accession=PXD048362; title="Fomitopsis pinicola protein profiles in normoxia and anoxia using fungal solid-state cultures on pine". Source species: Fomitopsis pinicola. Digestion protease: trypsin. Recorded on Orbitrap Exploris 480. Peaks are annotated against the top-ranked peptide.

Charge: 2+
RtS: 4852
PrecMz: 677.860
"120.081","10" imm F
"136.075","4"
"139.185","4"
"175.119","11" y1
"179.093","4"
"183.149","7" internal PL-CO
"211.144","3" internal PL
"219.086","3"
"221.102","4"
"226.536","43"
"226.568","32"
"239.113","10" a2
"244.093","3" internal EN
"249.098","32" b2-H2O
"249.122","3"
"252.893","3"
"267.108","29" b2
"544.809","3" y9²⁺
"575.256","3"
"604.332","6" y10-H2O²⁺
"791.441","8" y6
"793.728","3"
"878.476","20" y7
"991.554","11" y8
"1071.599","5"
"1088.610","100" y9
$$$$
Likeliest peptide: [+42.0106]-SHPLSLENIFR (99%)
Modifications: acetylation on the N-terminus
Matched intensity: 69%
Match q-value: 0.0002
Order not fixed by the main ion series: S1-H2, L6-F10